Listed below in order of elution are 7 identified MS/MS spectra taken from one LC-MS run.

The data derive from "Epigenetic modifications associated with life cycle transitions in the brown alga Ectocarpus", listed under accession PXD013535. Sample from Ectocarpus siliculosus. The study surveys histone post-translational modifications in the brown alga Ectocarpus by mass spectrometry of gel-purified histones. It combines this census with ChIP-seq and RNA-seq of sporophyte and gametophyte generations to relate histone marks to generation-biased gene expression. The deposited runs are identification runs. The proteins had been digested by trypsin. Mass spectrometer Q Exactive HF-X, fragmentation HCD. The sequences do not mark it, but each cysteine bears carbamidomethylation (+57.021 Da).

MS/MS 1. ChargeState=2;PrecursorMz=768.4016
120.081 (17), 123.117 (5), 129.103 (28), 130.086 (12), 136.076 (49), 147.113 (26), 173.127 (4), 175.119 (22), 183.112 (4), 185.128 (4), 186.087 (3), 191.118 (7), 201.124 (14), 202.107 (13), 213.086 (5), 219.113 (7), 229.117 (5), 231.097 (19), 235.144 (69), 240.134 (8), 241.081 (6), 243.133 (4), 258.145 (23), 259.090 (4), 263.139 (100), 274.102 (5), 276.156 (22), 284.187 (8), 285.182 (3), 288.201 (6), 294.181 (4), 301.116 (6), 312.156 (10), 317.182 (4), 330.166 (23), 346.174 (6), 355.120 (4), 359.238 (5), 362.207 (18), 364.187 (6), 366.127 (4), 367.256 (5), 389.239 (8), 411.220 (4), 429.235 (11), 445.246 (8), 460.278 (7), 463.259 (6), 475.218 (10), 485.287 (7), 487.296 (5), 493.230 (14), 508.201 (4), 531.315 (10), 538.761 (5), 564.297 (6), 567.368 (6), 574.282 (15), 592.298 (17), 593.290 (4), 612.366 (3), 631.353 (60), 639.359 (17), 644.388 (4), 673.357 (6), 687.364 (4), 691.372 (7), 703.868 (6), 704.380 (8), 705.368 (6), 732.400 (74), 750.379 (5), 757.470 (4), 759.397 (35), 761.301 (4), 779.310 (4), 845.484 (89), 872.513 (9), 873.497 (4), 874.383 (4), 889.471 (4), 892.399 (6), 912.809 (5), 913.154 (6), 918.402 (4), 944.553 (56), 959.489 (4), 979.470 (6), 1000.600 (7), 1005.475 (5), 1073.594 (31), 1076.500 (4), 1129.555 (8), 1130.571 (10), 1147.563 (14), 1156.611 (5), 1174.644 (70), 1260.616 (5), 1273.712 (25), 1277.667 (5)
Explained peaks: 147.113 [y1 +K], 276.156 [y2 +E], 389.239 [y3 +I], 460.278 [y4 +A], 531.315 [y5 +A], 644.388 [y6 +I], 757.470 [y7 +I], 872.513 [y8 +D], 1000.600 [y9 +K], 639.359 [y12(2+) +GGY], 703.868 [y13(2+) +E], 259.090 [b2 +EE], 779.310 [b7], 892.399 [b8 +I], 1005.475 [b9 +I], 538.761 [b10(2+) +A], 1147.563 [b11 +A], 574.282 [b11(2+)], 129.103 [y1-18], 130.086 [y1-17], 258.145 [y2-18], 241.081 [b2-18], 355.120 [b4-18], 761.301 [b7-18], 874.383 [b8-18], 1129.555 [b11-18], 231.097 [a2], 759.397 [precursor-18(2+)], 136.076 [imm. Y]
Peptide call: EEGGYKDIIAAIEK
Confidence: very high
Alternatives: nothing close
Formula: C68H110N16O24; Protein: Glutamine synthetase (Esi_0188_0004, D7FPA6); Residues: 269-282; Measured neutral mass: 1534.789 Da; Residues the ladder does not order: G3-Y5
Probable second peptide in the scan: VYVTEVLTGSQAIR/2 at m/z 768.43, with 175.119 [y1], 263.139 [b2], 288.201 [y2], 359.238 [y3], 362.207 [b3], 487.296 [y4], 592.298 [b5], 631.353 [y6], 732.400 [y7], 845.484 [y8], 944.553 [y9], 1073.594 [y10], 1174.644 [y11], 1273.712 [y12]

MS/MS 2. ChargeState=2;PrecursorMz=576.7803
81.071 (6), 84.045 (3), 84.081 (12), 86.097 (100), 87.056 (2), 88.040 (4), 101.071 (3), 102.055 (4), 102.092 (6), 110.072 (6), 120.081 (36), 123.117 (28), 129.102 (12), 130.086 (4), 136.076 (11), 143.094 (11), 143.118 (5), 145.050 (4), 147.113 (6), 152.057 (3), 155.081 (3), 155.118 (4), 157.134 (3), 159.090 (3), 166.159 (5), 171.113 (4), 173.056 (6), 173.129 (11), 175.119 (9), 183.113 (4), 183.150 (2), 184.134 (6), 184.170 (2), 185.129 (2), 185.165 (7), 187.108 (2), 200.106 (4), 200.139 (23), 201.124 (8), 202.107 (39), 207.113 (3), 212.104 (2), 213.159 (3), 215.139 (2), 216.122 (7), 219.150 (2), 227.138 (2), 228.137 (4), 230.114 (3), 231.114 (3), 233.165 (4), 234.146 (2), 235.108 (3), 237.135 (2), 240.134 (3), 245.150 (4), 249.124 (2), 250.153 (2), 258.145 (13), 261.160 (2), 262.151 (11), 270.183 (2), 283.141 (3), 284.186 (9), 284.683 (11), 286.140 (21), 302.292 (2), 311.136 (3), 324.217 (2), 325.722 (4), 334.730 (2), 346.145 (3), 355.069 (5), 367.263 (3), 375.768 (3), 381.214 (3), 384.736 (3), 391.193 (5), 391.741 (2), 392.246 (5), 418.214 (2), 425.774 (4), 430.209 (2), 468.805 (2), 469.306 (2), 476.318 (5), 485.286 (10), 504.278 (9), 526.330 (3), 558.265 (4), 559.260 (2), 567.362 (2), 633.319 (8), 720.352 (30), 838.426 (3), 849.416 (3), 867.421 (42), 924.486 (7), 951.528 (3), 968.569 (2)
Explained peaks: 175.119 [y1 +R], 262.151 [y2 +S], 391.193 [y3 +E], 504.278 [y4 +I], 633.319 [y5 +E], 720.352 [y6 +S], 867.421 [y7 +F], 173.056 [b2 +DG], 286.140 [b3 +I], 849.416 [y7-18], 88.040 [a1], 258.145 [a3], 143.118 [int. GI-28], 171.113 [int. GI], 207.113 [int. FS-28], 233.165 [int. IF-28], 235.108 [int. FS], 261.160 [int. IF], 84.045 [imm. E-18], 86.097 [imm. L/I], 102.055 [imm. E], 120.081 [imm. F]
Peptide call: DGIFSEIESR
Confidence: very high
Alternatives: nothing close
Formula: C49H77N13O19; Measured neutral mass: 1151.546 Da; Residues the ladder does not order: D1-G2

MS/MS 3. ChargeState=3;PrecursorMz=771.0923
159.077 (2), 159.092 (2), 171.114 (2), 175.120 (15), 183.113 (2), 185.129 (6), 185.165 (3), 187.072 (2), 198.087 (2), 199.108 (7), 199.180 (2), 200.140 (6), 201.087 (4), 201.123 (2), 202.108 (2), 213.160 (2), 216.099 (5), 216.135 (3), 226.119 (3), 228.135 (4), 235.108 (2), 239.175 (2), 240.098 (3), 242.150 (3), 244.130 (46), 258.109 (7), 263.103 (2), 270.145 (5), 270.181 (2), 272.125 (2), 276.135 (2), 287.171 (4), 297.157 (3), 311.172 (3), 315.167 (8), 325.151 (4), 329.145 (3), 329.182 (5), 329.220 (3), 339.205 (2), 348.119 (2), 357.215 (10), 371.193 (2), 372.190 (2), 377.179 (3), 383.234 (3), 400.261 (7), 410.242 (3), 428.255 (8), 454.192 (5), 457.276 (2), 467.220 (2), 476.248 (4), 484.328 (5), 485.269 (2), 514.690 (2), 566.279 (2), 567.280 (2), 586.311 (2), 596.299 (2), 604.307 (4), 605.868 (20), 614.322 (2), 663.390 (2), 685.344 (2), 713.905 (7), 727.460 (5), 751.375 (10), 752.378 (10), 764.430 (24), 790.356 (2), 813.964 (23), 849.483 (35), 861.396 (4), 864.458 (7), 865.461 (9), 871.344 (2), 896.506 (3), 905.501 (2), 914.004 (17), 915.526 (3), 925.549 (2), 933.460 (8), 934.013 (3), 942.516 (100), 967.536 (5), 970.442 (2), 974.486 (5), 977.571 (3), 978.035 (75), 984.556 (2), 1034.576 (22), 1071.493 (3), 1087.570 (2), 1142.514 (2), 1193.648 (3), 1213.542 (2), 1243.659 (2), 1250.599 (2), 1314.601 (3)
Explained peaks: 175.120 [y1 +R], 484.328 [y4 +PIV], 727.460 [y6 +SR], 984.556 [y9 +AGE], 605.868 [y11(2+) +LI], 713.905 [y13(2+) +TD], 764.430 [y14(2+) +T], 813.964 [y15(2+) +V], 849.483 [y16(2+) +A], 914.004 [y17(2+) +E], 942.516 [y18(2+) +G], 978.035 [y19(2+) +A], 1034.576 [y20(2+) +L], 244.130 [b3 +SGV], 357.215 [b4 +L], 428.255 [b5 +A], 485.269 [b6 +G], 614.322 [b7 +E], 896.506 [y8-17], 967.536 [y9-17], 226.119 [b3-18], 339.205 [b4-18], 410.242 [b5-18], 216.135 [a3], 329.220 [a4], 457.276 [a6], 159.077 [int. GE-28], 171.114 [int. AV], 183.113 [int. VT-18], 185.129 [int. LA], 185.165 [int. VL-28], 187.072 [int. GE], 201.087 [int. EA], 201.123 [int. VT], 213.160 [int. VL], 242.150 [int. LAG], 270.181 [int. GVL], 329.145 [int. AGEA], 371.193 [int. LAGE]
Peptide call: SGVLAGEAVTTDLIAGESRPIVR
Confidence: very high
Alternatives: nothing close
Formula: C99H171N29O34; Protein: Amine oxidase domain-containing protein (Esi_0175_0031, D7FN60); Residues: 563-585; Measured neutral mass: 2310.255 Da; Residues the ladder does not order: S1-V3, T11-D12, A15-E17, S18-R19, P20-V22
Probable second peptide in the scan: EQNNENDNSASQLLFQVSDR/3 at m/z 770.02, with 258.109 [b2], 377.179 [y3], 476.248 [y4], 604.307 [y5], 751.375 [y6], 864.458 [y7]

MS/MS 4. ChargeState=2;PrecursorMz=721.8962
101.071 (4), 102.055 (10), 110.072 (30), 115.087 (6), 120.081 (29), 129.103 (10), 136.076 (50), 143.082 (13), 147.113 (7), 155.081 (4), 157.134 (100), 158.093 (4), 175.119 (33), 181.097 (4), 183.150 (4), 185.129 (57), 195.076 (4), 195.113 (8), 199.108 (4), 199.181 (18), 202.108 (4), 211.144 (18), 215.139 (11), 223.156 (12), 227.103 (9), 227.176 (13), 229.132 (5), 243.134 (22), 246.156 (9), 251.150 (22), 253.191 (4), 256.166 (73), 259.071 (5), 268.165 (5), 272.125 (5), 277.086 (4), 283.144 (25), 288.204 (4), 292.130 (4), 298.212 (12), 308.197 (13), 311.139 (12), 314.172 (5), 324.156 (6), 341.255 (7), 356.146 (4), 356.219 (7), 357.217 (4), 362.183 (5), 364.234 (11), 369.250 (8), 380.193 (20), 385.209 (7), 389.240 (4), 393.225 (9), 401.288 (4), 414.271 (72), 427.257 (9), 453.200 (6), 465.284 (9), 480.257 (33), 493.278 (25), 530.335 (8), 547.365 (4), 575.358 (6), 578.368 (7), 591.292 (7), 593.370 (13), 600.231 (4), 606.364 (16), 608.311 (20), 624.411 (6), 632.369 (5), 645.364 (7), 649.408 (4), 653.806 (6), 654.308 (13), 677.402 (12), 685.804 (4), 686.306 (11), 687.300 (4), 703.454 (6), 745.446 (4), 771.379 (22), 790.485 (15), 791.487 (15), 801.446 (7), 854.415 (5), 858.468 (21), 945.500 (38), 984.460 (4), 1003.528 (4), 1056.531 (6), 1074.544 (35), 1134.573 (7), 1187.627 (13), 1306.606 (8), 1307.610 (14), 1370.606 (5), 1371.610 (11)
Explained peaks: 175.119 [y1 +R], 288.204 [y2 +L], 401.288 [y3 +L], 530.335 [y4 +E], 801.446 [y7 +GVD], 858.468 [y8 +G], 945.500 [y9 +S], 1074.544 [y10 +E], 1187.627 [y11 +L], 143.082 [b2 +AA], 256.166 [b3 +L], 369.250 [b4 +L], 158.093 [y1-17], 1056.531 [y10-18], 115.087 [a2], 341.255 [a4], 272.125 [int. GVD], 298.212 [int. ALL], 356.219 [int. LLE], 427.257 [int. ALLE], 102.055 [imm. E]
Peptide call: AALLESGGVDELLR
Confidence: very high
Alternatives: nothing close
Formula: C62H107N17O22; Protein: Uncharacterized protein (Esi_0311_0009, D7FWQ9); Residues: 60-73; Measured neutral mass: 1441.778 Da; Residues the ladder does not order: G8-D10

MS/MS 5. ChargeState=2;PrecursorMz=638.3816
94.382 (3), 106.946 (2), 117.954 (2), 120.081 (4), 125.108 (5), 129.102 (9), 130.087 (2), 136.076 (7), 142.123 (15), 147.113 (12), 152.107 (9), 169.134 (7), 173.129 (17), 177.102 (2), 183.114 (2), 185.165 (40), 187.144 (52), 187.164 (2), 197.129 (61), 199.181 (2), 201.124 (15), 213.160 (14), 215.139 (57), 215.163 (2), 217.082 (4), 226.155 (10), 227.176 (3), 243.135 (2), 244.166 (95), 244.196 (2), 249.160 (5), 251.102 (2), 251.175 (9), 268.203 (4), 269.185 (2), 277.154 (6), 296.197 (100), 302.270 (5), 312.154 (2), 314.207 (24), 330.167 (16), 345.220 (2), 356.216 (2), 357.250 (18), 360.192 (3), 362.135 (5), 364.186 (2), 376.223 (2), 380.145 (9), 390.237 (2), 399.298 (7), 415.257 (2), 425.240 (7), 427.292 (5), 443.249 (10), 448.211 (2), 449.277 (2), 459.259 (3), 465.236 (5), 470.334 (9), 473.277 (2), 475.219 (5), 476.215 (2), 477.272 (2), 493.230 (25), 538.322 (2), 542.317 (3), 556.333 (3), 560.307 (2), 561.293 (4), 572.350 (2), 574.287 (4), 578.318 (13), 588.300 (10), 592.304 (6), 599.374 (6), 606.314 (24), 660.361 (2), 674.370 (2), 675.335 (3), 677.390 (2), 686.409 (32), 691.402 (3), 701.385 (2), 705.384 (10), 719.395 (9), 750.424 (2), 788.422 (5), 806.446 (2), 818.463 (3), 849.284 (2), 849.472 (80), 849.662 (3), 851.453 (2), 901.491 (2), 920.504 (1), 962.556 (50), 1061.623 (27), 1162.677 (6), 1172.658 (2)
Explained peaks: 147.113 [y1 +K], 244.166 [y2 +P], 357.250 [y3 +L], 470.334 [y4 +L], 599.374 [y5 +E], 686.409 [y6 +S], 849.472 [y7 +Y], 425.240 [y7(2+)], 962.556 [y8 +I], 1061.623 [y9 +V], 1162.677 [y10 +T], 215.139 [b2 +LT], 314.207 [b3 +V], 427.292 [b4 +I], 677.390 [b6 +YS], 129.102 [y1-18], 130.087 [y1-17], 226.155 [y2-18], 197.129 [b2-18], 296.197 [b3-18], 572.350 [b5-18], 788.422 [b7-18], 187.144 [a2], 399.298 [a4], 173.129 [int. TV-28], 183.114 [int. TV-18], 185.165 [int. VI-28], 199.181 [int. LL-28], 201.124 [int. TV], 213.160 [int. VI], 217.082 [int. SE], 227.176 [int. LL], 243.135 [int. EL], 249.160 [int. IY-28], 251.102 [int. YS], 277.154 [int. IY], 312.154 [int. SEL-18], 330.167 [int. SEL], 356.216 [int. ELL], 362.135 [int. YSE-18], 364.186 [int. IYS], 376.223 [int. VIY], 380.145 [int. YSE], 443.249 [int. SELL], 477.272 [int. TVIY], 493.230 [int. IYSE], 136.076 [imm. Y]
Peptide call: LTVIYSELLPK
Confidence: very high
Alternatives: nothing close
Formula: C61H102N12O17; Protein: Uncharacterized protein (Esi_0062_0090, D8LR53); Residues: 204-214; Measured neutral mass: 1274.749 Da; Residues the ladder does not order: none

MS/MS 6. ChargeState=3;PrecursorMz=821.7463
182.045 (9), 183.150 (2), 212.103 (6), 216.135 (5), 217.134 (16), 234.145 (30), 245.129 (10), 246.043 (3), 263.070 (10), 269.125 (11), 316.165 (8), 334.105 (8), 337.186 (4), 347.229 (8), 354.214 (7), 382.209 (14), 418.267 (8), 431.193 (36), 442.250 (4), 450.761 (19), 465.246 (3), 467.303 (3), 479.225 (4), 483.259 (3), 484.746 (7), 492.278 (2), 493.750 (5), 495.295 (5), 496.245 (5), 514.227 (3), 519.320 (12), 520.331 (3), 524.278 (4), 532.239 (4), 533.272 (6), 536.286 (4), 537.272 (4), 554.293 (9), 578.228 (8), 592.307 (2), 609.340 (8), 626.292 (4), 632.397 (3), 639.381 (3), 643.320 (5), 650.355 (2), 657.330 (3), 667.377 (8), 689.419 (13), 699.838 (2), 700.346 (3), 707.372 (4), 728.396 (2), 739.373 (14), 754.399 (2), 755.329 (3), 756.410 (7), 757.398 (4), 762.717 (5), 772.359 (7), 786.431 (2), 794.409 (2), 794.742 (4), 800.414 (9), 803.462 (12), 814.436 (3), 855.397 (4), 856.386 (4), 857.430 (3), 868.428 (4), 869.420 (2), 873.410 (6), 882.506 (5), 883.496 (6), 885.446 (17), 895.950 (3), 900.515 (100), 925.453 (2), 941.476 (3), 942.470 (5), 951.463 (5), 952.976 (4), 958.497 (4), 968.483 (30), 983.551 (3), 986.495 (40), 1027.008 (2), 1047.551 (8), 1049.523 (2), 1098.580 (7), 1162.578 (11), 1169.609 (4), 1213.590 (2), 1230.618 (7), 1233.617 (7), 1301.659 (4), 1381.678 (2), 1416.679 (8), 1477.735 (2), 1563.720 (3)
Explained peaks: 234.145 [y2 +SK], 347.229 [y3 +I], 418.267 [y4 +A], 632.397 [y6 +LT], 689.419 [y7 +G], 803.462 [y8 +N], 900.515 [y9 +P], 450.761 [y9(2+)], 1047.551 [y10 +M(ox)], 524.278 [y10(2+)], 1162.578 [y11 +D], 1233.617 [y12 +A], 1477.735 [y14 +PF], 739.373 [y14(2+)], 382.209 [b4], 495.295 [b5 +L], 609.340 [b6 +N], 756.410 [b7 +F], 885.446 [b8 +E], 986.495 [b9 +T], 1230.618 [b11 +PF], 1301.659 [b12 +A], 1416.679 [b13 +D], 1563.720 [b14 +M(ox)], 216.135 [y2-18], 786.431 [y8-17], 882.506 [y9-18], 883.496 [y9-17], 442.250 [y9-17(2+)], 983.551 [y10-64], 492.278 [y10-64(2+)], 1098.580 [y11-64], 707.372 [y14-64(2+)], 592.307 [b6-17], 868.428 [b8-17], 968.483 [b9-18], 1213.590 [b11-17], 183.150 [a2], 354.214 [a4], 958.497 [a9], 800.414 [precursor-64(3+)], 212.103 [int. PN], 217.134 [int. PF-28], 245.129 [int. PF], 263.070 [int. DM(ox)], 269.125 [int. PGN], 316.165 [int. PFA], 334.105 [int. ADM(ox)], 431.193 [int. PFAD], 483.259 [int. PNGLT], 554.293 [int. PNGLTA], 578.228 [int. PFADM(ox)], 643.320 [int. PGNLNF]
Peptide call: LPGNLNFETPFADM(ox)PNGLTAISK
Confidence: very high
Alternatives: nothing close
Formula: C110H171N27O35S; Protein: Chlorophyll binding protein (LHC, D7FKU4); Residues: 99-121; Measured neutral mass: 2462.217 Da; Residues the ladder does not order: L1-N4, P10-F11, L18-T19, S22-K23

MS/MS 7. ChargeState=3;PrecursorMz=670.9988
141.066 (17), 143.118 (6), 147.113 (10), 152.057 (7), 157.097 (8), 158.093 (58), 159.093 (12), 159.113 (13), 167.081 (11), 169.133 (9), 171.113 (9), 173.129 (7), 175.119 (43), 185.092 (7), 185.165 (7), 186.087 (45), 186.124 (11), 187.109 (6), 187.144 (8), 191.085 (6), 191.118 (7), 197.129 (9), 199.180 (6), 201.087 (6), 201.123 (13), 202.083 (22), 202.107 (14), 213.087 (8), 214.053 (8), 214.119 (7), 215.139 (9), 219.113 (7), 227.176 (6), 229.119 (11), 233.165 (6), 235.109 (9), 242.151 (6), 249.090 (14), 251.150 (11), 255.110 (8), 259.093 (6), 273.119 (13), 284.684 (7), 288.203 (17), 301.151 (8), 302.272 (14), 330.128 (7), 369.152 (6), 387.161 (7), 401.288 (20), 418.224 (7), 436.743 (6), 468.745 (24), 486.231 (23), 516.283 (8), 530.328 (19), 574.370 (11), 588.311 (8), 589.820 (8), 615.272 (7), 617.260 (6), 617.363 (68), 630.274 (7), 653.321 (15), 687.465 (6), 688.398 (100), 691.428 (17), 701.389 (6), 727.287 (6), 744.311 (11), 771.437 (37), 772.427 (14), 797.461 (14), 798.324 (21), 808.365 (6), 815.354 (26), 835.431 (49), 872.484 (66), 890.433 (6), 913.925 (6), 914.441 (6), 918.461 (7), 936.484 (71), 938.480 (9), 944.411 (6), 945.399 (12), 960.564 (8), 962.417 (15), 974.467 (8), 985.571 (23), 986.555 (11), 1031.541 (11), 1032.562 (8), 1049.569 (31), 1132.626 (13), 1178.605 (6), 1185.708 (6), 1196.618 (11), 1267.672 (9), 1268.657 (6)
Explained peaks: 175.119 [y1 +R], 288.203 [y2 +I], 401.288 [y3 +L], 530.328 [y4 +E], 617.363 [y5 +S], 688.398 [y6 +A], 835.431 [y7 +M(ox)], 418.224 [y7(2+)], 936.484 [y8 +T], 468.745 [y8(2+)], 1049.569 [y9 +L], 1267.672 [y11 +AF], 186.087 [b2 +NA], 273.119 [b3 +S], 387.161 [b4 +N], 486.231 [b5 +V], 615.272 [b6 +E], 744.311 [b7 +E], 815.354 [b8 +A], 962.417 [b9 +F], 771.437 [y7-64], 872.484 [y8-64], 918.461 [y8-18], 436.743 [y8-64(2+)], 985.571 [y9-64], 516.283 [y9-18(2+)], 589.820 [y10-18(2+)], 255.110 [b3-18], 369.152 [b4-18], 727.287 [b7-17], 798.324 [b8-17], 944.411 [b9-18], 945.399 [b9-17], 158.093 [a2], 186.124 [int. NV-28], 187.144 [int. LT-28], 191.118 [int. AF-28], 197.129 [int. LT-18], 199.180 [int. LI-28], 201.087 [int. EA], 201.123 [int. VE-28], 202.083 [int. SN], 214.119 [int. NV], 215.139 [int. LT], 219.113 [int. AF], 227.176 [int. LI], 229.119 [int. VE], 249.090 [int. TM(ox)], 259.093 [int. EE], 301.151 [int. SNV], 330.128 [int. EEA]
Peptide call: NASNVEEAFLTM(ox)ASELIR
Confidence: very high
Alternatives: nothing close
Formula: C85H139N23O31S; Protein: Rab1A, RAB family GTPase (Rab1A, D7G118); Residues: 154-171; Measured neutral mass: 2009.975 Da; Residues the ladder does not order: N1-A2